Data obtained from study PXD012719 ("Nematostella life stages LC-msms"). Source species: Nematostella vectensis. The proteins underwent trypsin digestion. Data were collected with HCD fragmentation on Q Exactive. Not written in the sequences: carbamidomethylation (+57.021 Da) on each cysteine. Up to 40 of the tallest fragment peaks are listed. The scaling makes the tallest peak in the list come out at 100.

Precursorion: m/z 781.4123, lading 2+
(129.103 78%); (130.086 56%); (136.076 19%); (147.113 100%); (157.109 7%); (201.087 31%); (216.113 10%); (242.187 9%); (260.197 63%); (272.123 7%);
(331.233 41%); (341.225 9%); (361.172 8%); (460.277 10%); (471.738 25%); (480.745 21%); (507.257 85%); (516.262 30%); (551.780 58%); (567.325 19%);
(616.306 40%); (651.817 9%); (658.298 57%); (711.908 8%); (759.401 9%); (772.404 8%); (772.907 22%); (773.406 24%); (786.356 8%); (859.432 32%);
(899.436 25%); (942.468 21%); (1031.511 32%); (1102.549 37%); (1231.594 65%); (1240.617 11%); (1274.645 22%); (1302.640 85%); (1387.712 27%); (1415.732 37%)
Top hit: RLAPEYETAAEALK
Certainty: 99%
PTMs: none | Formula: C69H112N18O23 | Mass error: -3.0 ppm | Matched intensity: 89% | Bond coverage: 9 of 13 | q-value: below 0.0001 | Protein: Protein disulfide-isomerase (NEMVEDRAFT_v1g218982, A7SXD7) | Organism: Nematostella vectensis | Observed mass: 1560.810 Da | Order taken from the database: R1-A3, P4-E5, Y6-E7
Assignments: y1-H2O 129.103; y1-NH3 130.086; imm(Y) 136.076; y1 147.113; int. AE 201.087; y2-H2O 242.187; y2 260.197; int. AAE 272.123; y3 331.233; b3 341.225; y4 460.277; b8-H2O²⁺ 471.738; b8²⁺ 480.745; b9-H2O²⁺ 507.257; b9²⁺ 516.262; b10²⁺ 551.780; b5 567.325; b11²⁺ 616.306; b12²⁺ 651.817; precursor-H2O²⁺ 772.404; precursor-NH3²⁺ 772.907; precursor-NH3²⁺ isotope 773.406; b7 859.432; b8-H2O 942.468; b9 1031.511; b10 1102.549; b11 1231.594; y12-H2O 1274.645; b12 1302.640; y13-H2O 1387.712; b13 1415.732